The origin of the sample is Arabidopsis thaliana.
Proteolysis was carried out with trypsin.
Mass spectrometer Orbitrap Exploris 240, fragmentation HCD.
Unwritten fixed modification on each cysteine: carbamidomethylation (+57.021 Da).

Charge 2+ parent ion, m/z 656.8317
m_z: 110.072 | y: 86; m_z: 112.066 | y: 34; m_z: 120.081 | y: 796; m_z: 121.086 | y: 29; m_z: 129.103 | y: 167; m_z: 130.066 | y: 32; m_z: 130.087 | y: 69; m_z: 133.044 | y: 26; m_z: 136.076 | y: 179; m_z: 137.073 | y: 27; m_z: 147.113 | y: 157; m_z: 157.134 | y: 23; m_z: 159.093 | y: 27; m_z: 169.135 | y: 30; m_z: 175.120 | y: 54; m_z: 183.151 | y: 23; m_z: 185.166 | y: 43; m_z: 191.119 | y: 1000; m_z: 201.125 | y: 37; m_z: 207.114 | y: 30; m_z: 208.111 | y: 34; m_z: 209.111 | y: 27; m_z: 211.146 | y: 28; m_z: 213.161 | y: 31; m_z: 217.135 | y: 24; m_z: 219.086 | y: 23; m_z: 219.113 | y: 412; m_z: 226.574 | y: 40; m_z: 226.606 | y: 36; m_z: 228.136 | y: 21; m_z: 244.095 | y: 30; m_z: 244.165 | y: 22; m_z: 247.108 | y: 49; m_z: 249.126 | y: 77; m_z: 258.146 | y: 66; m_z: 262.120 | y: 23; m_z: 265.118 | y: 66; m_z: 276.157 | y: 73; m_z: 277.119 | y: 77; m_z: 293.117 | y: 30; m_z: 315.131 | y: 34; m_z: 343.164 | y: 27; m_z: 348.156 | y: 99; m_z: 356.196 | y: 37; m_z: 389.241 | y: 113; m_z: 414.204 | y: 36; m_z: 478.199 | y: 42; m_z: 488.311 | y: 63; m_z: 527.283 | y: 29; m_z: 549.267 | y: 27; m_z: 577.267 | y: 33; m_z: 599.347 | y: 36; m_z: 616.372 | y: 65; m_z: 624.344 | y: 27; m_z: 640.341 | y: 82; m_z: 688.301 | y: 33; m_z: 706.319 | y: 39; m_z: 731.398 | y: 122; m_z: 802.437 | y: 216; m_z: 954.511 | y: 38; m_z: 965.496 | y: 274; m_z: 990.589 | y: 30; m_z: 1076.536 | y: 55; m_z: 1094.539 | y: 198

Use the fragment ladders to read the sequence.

At charge 2+, a precursor m/z of 656.8317 gives a neutral mass of 1311.649 Da.

Reading from the C-terminal end, the y series starts at water plus a proton (19.018):
y1 147.113: +128.095 = K
y2 276.157: +129.044 = E
y3 389.241: +113.084 = L/I
y4 488.311: +99.070 = V
y5 616.372: +128.061 = Q
y6 731.398: +115.026 = D
y7 802.437: +71.039 = A
y8 965.496: +163.059 = Y
y9 1094.539: +129.043 = E
Intact peptide (MH+) less the final y ion: 218.12 = a gap consistent with A + F

Stepping through the b ions from the N-terminus, beginning from a proton (1.007):
b2 219.113: +218.106 = a gap consistent with A + F
b3 348.156: +129.043 = E

Putting the steps together: (218.106 Da)EYADQVLEK. This is not a full sequence. Each L may be isoleucine.

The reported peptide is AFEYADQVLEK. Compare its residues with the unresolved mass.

218.106 = AF (calculated 218.106)
Total: 1311.635 Da calculated, 1311.649 Da from the precursor.

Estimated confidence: high
Explained peaks:
a_2+ 191.119
F immonium 120.081
b_2+ 219.113
y_8+ 965.496
y_7+ 802.437
y_9+ 1094.539
Y immonium 136.076
y_1-H2O+ 129.103
y_1+ 147.113
y_6+ 731.398
y_3+ 389.241
b_3+ 348.156
internal-FE-CO 249.126
internal-FE 277.119
y_2+ 276.157
y_1-NH3+ 130.087
y_2-H2O+ 258.146
internal-EY-CO 265.118
y_5+ 616.372
y_4+ 488.311
y_9-H2O+ 1076.536
internal-VL-CO 185.166
internal-YADQ 478.199
internal-ADQV 414.204
y_5-NH3+ 599.347
internal-ADQ 315.131
internal-VL 213.161
internal-EY 293.117
internal-DQ 244.095
F immonium isotope 121.086
internal-DQV 343.164
internal-QV 228.136